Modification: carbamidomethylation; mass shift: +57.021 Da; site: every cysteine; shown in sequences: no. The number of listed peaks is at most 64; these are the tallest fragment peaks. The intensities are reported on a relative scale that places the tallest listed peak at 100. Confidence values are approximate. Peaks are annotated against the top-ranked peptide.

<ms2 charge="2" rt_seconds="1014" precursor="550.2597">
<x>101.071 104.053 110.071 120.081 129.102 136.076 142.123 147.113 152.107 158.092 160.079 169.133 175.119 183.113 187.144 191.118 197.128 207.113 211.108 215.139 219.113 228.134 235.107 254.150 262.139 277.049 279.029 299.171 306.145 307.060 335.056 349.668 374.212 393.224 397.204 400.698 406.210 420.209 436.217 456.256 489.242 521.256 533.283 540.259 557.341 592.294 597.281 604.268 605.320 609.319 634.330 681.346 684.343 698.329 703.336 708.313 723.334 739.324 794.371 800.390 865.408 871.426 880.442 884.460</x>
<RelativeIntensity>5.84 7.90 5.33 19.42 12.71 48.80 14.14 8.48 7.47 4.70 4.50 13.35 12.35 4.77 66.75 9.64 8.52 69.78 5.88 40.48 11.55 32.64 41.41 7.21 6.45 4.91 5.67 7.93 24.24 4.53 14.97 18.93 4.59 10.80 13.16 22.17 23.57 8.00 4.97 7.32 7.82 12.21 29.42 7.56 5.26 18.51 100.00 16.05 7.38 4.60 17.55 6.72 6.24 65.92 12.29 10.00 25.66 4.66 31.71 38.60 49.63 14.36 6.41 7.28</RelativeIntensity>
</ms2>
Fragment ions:
y1	147.113
y2	262.139
y4	420.209
y5	521.256
y6	592.294
y7	723.334
y8	794.371
y9	865.408
b2	235.107
b3	306.145
y1-H2O	129.102
a2	207.113
imm M	104.053
imm Y	136.076
Best match: AYAAMATSADK
Confidence in the match: confident
Molecular formula: C46H74N12O17S | Calculated mass: 1098.5016 Da | Precursor error: +3.0 ppm | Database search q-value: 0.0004 | Precursor neutral mass: 1098.505 Da | Stretches of unproven order: A1-Y2, S8-A9
Likely interfering peptide: LNAPVDEQGR, charge 2, m/z 549.78; its peaks: y1 175.119, b2 228.134, b3 299.171, y4 489.242, y5 604.268, y6 703.336, y7 800.390, y8 871.426

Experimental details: Protease used: trypsin. Peptides were fragmented with HCD and the spectra were recorded on Orbitrap Exploris 480.